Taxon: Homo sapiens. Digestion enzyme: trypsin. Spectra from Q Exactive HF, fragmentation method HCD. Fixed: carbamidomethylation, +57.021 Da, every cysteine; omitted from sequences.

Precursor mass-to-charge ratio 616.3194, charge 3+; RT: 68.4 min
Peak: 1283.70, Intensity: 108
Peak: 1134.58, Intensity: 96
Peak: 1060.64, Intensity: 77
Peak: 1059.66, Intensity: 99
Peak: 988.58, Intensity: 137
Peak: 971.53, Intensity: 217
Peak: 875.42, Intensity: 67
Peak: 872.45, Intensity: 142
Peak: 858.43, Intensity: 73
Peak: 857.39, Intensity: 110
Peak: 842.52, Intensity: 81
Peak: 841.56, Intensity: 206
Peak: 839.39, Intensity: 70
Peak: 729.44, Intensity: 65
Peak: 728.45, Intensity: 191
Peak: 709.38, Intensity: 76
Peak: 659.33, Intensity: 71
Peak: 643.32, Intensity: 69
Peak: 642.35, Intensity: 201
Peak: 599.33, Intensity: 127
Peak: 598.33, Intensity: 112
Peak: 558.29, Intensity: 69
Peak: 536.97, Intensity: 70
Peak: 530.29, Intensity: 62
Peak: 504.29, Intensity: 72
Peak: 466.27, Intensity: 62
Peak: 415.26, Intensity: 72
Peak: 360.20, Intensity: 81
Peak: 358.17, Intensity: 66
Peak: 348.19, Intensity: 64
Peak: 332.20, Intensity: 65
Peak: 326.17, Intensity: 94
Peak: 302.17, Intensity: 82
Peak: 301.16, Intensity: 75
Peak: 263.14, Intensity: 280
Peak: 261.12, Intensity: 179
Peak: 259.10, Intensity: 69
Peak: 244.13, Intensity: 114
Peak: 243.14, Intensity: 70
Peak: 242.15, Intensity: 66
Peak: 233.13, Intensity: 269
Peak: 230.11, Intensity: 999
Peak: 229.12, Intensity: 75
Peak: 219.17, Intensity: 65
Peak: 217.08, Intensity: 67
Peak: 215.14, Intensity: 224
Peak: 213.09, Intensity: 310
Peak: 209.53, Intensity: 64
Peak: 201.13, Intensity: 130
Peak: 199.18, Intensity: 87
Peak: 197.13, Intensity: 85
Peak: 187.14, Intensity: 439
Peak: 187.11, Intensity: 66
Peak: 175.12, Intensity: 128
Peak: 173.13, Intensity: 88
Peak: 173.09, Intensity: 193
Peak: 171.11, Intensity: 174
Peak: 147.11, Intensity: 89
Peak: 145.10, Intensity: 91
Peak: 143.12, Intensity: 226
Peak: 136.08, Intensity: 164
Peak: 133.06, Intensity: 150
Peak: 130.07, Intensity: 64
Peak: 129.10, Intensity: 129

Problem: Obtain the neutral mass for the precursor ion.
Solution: Result 1845.936 Da; calc: (m/z − 1.00728) × 3.

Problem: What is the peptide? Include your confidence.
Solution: TLSEVEESISTLISQPN
Est. probability: 0.99
Not ruled out: none found

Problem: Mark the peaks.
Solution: 133.06 y1 | 187.14 a2 | 197.13 b2-18 | 213.09 y2-17 | 215.14 b2 | 230.11 y2 | 302.17 b3 | 415.26 int(ISTL) | 530.29 b5 | 558.29 y5 | 659.33 b6 | 857.39 b8-18